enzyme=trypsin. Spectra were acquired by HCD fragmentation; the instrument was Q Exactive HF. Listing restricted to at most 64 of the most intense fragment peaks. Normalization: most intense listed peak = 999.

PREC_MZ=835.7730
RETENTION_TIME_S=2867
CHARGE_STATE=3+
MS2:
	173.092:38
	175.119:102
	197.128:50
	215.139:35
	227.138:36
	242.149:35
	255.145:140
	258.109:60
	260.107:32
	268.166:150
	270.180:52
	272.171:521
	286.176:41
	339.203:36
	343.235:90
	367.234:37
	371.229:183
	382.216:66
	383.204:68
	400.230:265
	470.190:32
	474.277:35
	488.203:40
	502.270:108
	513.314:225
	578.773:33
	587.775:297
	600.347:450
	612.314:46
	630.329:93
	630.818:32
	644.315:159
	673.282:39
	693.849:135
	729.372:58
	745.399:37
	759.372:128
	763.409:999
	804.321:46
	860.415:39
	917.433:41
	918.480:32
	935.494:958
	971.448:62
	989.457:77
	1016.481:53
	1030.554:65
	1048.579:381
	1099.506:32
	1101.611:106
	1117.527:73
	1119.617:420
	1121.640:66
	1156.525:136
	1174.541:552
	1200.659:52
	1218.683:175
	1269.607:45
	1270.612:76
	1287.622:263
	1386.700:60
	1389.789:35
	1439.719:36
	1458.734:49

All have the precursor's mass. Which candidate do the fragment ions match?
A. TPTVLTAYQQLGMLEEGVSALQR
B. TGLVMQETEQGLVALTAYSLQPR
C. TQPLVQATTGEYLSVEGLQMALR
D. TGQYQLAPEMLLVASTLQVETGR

B, i.e. TGLVMQETEQGLVALTAYSLQPR.

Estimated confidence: very strong, 98%
Identified fragments:
173.092 → TA internal
175.119 → y1
197.128 → LT-H2O internal
215.139 → LT internal
242.149 → LQ internal
255.145 → y2-NH3
258.109 → QE internal
260.107 → MQ internal
268.166 → ALT-H2O internal
270.180 → GLV internal
272.171 → y2
286.176 → ALT internal
339.203 → LQP internal
343.235 → a4
371.229 → b4
383.204 → y3-NH3
400.230 → y3
474.277 → a5
502.270 → b5
513.314 → y4
600.347 → y5
612.314 → b6-H2O
630.329 → b6
745.399 → y6-H2O
759.372 → b7
763.409 → y6
860.415 → b8
935.494 → y8
971.448 → b9-H2O
989.457 → b9
1048.579 → y9
1099.506 → b10-H2O
1101.611 → y10-H2O
1117.527 → b10
1119.617 → y10
1156.525 → b11-H2O
1174.541 → b11
1218.683 → y11
1269.607 → b12-H2O
1287.622 → b12
1386.700 → b13
1439.719 → b14-H2O